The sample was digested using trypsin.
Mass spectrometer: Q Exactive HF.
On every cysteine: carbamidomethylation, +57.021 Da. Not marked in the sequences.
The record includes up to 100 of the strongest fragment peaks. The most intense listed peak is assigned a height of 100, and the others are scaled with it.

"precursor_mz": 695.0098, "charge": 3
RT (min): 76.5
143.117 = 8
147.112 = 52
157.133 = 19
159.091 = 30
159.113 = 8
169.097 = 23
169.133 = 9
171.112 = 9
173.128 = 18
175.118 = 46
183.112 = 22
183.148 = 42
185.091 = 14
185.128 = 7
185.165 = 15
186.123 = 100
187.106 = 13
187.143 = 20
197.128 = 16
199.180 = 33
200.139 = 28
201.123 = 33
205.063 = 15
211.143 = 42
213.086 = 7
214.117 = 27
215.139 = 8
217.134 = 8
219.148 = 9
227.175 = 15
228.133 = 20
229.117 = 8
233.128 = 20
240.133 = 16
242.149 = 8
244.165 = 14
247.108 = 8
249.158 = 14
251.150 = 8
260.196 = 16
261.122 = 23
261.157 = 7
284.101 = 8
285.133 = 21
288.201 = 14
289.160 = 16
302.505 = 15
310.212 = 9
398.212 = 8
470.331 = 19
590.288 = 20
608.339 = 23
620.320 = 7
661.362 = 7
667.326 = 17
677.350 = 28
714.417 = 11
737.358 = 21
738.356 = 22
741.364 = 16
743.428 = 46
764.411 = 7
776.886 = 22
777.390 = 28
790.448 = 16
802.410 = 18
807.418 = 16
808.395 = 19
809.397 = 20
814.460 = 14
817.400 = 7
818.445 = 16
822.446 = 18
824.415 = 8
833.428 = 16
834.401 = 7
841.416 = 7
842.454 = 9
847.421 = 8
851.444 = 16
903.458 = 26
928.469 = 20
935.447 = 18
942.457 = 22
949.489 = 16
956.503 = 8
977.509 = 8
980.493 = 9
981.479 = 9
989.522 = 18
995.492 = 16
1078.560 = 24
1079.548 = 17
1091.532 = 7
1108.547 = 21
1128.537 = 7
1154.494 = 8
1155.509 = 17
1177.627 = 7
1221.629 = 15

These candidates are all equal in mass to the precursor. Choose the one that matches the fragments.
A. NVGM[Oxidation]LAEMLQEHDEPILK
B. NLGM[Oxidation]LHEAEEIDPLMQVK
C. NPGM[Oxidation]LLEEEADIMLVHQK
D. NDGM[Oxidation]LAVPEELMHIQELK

A: NVGM[Oxidation]LAEMLQEHDEPILK.

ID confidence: 98%
Ions assigned: y1 = 147.112, a2 = 186.123, y3^2 = 187.143, b2 = 214.117, y2 = 260.196, y4 = 470.331, y12^2 = 741.364, y13^2 = 776.886, y13^2+i = 777.390, y14-H2O^2 = 824.415, y14^2 = 833.428, y16-CH4SO^2 = 903.458, y16^2 = 935.447, y8 = 980.493, y9-NH3 = 1091.532, y9 = 1108.547, y10 = 1221.629